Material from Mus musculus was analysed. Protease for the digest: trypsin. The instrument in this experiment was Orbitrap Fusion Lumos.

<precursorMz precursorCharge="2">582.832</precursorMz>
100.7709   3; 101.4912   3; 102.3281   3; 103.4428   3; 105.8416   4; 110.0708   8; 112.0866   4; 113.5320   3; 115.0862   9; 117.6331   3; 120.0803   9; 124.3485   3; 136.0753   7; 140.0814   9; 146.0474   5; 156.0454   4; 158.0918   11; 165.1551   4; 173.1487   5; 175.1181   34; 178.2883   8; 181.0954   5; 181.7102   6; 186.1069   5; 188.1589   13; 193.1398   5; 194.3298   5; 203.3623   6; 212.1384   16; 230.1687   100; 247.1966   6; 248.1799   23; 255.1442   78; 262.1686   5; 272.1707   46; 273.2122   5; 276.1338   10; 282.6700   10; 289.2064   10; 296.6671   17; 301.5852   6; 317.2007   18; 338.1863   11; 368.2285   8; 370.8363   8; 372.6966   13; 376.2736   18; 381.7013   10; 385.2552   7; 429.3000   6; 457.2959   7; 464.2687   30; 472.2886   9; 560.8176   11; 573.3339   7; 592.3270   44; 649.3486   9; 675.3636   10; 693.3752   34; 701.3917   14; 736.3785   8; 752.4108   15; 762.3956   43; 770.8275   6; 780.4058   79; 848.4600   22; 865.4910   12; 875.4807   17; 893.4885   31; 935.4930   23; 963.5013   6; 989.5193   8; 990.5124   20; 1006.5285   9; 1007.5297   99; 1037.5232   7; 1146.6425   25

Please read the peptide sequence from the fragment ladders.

Precursor at m/z 582.832 and 2+, hence neutral mass 1163.649 Da.

y ladder (C-terminus first), start = water + proton (19.018):
y1 175.1181: +156.1003 = R
y2 272.1707: +97.0526 = P
y3 385.2552: +113.0845 = L/I
y4 472.2886: +87.0334 = S
y5 573.3339: +101.0453 = T
y6 701.3917: +128.0578 = Q
y7 848.4600: +147.0683 = F
Remainder from the last y ion to MH+: 316.20 = S with the terminal +229.16

Start at 1.007 (a proton) and follow the b series from the N-terminus:
b1 317.2007: +316.1934 = S with the terminal +229.16
b2 464.2687: +147.0680 = F
b3 592.3270: +128.0583 = Q
b4 693.3752: +101.0482 = T
b5 780.4058: +87.0306 = S
b6 893.4885: +113.0827 = L/I
(MH+ - H2O) less the final b ion: 253.16 = a mass that would fit P + R

Result: (+229.16)-SFQTSLPR, 1163.650 Da (calculated). The masses do not tell L from I, so that choice is not read from the ladders.

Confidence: 99%
Fragment assignments:
112.0866 imm. R-17
120.0803 imm. F
158.0918 y1-17
175.1181 y1
230.1687 cleaved tag
255.1442 y2-17
272.1707 y2
276.1338 internal FQ
289.2064 a1
317.2007 b1
368.2285 y3-17
385.2552 y3
464.2687 b2
472.2886 y4
573.3339 y5
592.3270 b3
675.3636 b4-18
693.3752 b4
701.3917 y6
752.4108 a5
762.3956 b5-18
780.4058 b5
848.4600 y7
865.4910 a6
875.4807 b6-18
893.4885 b6